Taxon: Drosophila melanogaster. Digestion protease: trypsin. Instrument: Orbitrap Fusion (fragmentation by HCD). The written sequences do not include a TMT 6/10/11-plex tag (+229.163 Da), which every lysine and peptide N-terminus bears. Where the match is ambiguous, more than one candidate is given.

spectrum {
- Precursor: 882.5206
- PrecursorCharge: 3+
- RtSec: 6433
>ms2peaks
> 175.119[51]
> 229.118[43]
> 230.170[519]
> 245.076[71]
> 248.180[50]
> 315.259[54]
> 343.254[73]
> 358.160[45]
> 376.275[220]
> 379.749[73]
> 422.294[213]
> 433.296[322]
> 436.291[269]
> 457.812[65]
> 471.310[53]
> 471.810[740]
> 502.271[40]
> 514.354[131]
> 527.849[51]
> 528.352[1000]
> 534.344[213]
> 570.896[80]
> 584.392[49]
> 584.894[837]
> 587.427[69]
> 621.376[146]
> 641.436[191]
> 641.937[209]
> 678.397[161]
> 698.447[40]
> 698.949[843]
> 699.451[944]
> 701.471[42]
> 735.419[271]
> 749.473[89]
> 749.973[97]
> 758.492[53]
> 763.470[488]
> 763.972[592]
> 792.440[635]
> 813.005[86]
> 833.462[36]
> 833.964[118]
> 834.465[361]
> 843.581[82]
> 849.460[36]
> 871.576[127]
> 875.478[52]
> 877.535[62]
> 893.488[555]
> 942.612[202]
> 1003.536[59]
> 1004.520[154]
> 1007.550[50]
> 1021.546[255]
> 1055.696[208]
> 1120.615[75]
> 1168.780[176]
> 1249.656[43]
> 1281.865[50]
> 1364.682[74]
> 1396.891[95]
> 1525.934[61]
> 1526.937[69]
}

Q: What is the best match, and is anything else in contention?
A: KNGIALLIDEVQTGGGSTGK
Reliability: near certain

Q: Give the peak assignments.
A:
m/z 528.352: b6²⁺
m/z 699.451: b9²⁺ isotope
m/z 698.949: b9²⁺
m/z 584.894: b7²⁺
m/z 471.810: b5²⁺
m/z 792.440: y7
m/z 763.972: b10²⁺ isotope
m/z 893.488: y8
m/z 230.170: intact tag
m/z 763.470: b10²⁺
m/z 433.296: y2
m/z 735.419: y6
m/z 436.291: b4²⁺
m/z 1021.546: y9
m/z 376.275: y1
m/z 534.344: y3
m/z 641.937: b8²⁺ isotope
m/z 1055.696: b6
m/z 942.612: b5
m/z 641.436: b8²⁺
m/z 1168.780: b7
m/z 678.397: y5
m/z 1004.520: y9-NH3
m/z 621.376: y4
m/z 871.576: b4
m/z 1396.891: b9
m/z 813.005: b11²⁺
m/z 843.581: a4
m/z 1120.615: y10
m/z 1364.682: y12
m/z 379.749: b3²⁺
m/z 245.076: int DE
m/z 587.427: b1
m/z 1526.937: b10 isotope
m/z 1525.934: b10
m/z 1003.536: y9-H2O
m/z 758.492: b3
m/z 875.478: y8-H2O
m/z 1281.865: b8
m/z 358.160: int IDE
m/z 1249.656: y11
m/z 229.118: int ID
m/z 701.471: b2
m/z 502.271: y9-H2O²⁺

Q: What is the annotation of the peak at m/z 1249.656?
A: The annotation at m/z 1249.656 is y11, which stands for the last 11 residues (EVQTGGGSTGK), charge 1+.

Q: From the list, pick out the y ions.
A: y1, y2, y3, y4, y5, y6, y7, y8, y9, y10, y11 and y12.